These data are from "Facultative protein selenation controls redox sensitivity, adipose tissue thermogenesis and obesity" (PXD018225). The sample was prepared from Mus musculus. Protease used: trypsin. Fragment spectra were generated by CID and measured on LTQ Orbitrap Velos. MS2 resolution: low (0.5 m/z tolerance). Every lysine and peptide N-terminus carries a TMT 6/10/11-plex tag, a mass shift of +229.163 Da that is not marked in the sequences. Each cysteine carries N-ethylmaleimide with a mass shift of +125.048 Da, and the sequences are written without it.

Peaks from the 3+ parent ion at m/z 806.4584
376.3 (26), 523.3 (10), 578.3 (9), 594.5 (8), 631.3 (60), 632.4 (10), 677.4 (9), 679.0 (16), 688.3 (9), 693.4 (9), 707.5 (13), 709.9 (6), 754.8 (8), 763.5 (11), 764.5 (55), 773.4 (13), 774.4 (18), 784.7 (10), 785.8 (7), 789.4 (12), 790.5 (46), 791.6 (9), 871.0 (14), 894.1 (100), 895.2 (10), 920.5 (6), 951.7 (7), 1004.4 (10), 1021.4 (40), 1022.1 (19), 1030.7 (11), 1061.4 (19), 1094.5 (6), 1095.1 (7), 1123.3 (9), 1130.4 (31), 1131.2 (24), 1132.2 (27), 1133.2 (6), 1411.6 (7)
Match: GAGTN(+0.98)GLPTKGPTEVSDK [firm]
Calculated monoisotopic mass: 2416.3418 Da | Mass error: +4.8 ppm | Share of listed intensity explained: 54% | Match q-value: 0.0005 | From protein: UPF0729 protein C18orf32 homolog (Q91WE4) | Location: 52-69 | Species: Mus musculus | Measured neutral mass: 2416.353 Da | Order taken from the database: G1-A2, G3-T4, L7-T9, P12-E14, S16-D17
Peak assignments:
mz,ion
376.3,y1+
578.3,y3+
631.3,b5+
632.4,b5+ isotope
677.4,y4+
679.0,b10++
688.3,b6+
707.5,b11++
709.9,y9++
773.4,a7+
789.4,y5-NH3+
871.0,b14++
894.1,y13++
920.5,b15++
951.7,y14++
1004.4,y7+
1021.4,b17++
1030.7,y16++
1061.4,y8+